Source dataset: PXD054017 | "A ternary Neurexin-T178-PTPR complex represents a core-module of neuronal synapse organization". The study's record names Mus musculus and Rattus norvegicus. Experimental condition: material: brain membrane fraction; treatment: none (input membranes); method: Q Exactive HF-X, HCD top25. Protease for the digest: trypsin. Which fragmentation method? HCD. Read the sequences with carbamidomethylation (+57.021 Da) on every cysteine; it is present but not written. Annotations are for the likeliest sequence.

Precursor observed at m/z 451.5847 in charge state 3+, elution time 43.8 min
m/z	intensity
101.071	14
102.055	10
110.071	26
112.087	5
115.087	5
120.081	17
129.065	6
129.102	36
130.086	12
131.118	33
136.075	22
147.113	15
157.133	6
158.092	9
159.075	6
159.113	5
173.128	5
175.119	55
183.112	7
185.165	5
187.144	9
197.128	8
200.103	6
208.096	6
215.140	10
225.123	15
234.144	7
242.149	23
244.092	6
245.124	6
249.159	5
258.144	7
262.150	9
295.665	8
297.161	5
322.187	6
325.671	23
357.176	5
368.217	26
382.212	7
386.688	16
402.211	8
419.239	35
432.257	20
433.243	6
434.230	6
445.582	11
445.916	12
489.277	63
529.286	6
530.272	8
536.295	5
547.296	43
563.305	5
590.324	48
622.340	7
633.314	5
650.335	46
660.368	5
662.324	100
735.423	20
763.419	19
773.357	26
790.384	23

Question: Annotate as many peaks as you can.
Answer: y1 175.12, y2 262.15, y4 432.26, y5 489.28, y6 590.32, y6²⁺ 295.67, b4 536.30, b5²⁺ 297.16, b6 650.34, b6²⁺ 325.67, b7 763.42, b7²⁺ 382.21, y1-NH3 158.09, y2-NH3 245.12, b6-NH3 633.31, a6 622.34, a7 735.42, precursor-H2O³⁺ 445.58, internal-EGG 244.09, internal-GLS 258.14, internal-LEGG 357.18, E immonium 102.06, H immonium 110.07, R-NH3 immonium 112.09, precursor-H2O³⁺ isotope 445.92

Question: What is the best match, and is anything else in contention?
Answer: HRLEGGLTGGLSR
P(correct): 99%

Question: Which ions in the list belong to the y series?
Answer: y1, y2, y4, y5 and y6.

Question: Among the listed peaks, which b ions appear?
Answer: b4, b5, b6 and b7.

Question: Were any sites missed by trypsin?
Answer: 1, after R2.